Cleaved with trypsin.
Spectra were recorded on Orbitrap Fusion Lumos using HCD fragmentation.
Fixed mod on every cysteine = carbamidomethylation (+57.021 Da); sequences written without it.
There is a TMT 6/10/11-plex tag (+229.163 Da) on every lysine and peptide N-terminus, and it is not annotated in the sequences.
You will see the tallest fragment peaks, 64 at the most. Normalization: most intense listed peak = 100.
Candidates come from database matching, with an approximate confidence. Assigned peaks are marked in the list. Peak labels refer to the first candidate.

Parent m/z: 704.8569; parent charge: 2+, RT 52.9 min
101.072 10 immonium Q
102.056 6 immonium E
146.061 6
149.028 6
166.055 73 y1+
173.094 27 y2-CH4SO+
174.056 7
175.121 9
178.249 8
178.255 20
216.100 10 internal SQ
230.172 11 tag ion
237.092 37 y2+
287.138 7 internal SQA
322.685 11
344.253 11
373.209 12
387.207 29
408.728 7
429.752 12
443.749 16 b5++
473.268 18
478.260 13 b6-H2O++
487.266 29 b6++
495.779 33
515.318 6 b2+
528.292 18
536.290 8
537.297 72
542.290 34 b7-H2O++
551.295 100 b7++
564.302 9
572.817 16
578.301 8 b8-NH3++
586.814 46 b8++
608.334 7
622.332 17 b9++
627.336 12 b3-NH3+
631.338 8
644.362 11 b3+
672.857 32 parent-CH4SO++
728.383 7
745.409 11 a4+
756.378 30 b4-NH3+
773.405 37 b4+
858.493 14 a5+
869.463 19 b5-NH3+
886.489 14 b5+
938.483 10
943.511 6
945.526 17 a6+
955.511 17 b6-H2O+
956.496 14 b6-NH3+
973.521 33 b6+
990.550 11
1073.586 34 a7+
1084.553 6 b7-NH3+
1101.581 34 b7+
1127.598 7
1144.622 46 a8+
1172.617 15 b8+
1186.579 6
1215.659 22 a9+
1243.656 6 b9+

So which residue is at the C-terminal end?
Methionine (M).

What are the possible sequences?
- REEELSQAAM[+15.9949]	0.99

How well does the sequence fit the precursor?
Referenced to the computed m/z of 704.8506, the error is +8.9 ppm.

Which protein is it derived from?
Phenylalanine--tRNA ligase alpha subunit (pheS, B8G0L8), residues 75 to 84.